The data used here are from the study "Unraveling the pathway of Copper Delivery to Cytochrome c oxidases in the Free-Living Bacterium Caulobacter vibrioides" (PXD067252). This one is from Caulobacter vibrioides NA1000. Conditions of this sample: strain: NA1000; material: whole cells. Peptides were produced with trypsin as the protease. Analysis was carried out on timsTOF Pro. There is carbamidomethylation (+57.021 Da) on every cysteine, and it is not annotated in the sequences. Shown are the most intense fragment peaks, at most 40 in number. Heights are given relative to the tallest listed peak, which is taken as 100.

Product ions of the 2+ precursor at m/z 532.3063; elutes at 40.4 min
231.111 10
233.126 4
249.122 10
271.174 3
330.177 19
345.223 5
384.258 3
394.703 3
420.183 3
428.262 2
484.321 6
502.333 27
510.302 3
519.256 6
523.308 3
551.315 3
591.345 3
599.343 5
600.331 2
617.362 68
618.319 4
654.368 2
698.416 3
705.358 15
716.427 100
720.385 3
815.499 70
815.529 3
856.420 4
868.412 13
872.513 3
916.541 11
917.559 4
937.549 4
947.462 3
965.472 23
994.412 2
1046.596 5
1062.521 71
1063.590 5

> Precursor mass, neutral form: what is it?
M = (m/z − 1.00728) × 2 = 1062.598 Da.

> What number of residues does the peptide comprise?
Number of residues: 9.

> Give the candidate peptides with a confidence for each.
FTVVDTLLR
Estimated probability: 90%

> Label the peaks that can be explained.
502.33,y4
617.36,y5
716.43,y6
815.50,y7
916.54,y8
249.12,b2
271.17,y2-NH3
384.26,y3-NH3
484.32,y4-H2O
599.34,y5-H2O
600.33,y5-NH3
698.42,y6-H2O
231.11,b2-H2O
330.18,b3-H2O
523.31,p-H2O++

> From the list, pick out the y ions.
y4, y5, y6, y7 and y8.